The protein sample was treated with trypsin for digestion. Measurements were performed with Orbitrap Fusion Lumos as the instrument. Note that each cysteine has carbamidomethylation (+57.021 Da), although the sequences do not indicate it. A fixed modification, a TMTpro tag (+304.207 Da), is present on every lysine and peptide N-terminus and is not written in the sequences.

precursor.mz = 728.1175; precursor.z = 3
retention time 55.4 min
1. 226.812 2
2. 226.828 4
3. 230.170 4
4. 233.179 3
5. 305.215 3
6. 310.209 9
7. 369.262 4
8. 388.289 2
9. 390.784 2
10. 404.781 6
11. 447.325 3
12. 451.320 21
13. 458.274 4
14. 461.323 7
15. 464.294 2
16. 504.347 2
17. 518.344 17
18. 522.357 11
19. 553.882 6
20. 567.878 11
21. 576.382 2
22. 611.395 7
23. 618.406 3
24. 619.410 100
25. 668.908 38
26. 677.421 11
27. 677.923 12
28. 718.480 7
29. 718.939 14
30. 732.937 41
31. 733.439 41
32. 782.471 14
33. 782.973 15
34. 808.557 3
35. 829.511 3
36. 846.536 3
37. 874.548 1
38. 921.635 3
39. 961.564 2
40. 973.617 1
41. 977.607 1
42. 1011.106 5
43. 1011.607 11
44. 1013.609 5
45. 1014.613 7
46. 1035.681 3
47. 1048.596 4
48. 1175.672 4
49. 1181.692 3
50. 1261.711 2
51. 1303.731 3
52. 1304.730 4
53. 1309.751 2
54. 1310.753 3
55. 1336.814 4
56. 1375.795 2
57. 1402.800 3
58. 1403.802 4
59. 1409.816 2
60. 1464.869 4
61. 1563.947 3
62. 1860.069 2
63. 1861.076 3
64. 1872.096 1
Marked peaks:
451.320  y1 +K
522.357  y2 +A
619.410  y3 +P
310.209  y3++
718.480  y4 +V
846.536  y5 +Q
961.564  y6 +D
1048.596  y7 +S
1261.711  y9 +NV
369.262  b1++ +K
808.557  b2 +A
404.781  b2++
921.635  b3 +I
461.323  b3++
1035.681  b4 +N
518.344  b4++
567.878  b5++ +V
611.395  b6++ +S
1336.814  b7 +D
668.908  b7++
1464.869  b8 +Q
732.937  b8++
1563.947  b9 +V
782.471  b9++
504.347  y2-H2O
829.511  y5-NH3
305.215  tag ion
733.439  b8++ iso1
782.973  b9++ iso1
Proposed peptide: KAINVSDQVPAK (99%)
Modifications: only the fixed ones; Theoretical neutral mass: 2181.3303 Da; Matched intensity: 73%; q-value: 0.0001; Neutral mass: 2181.331 Da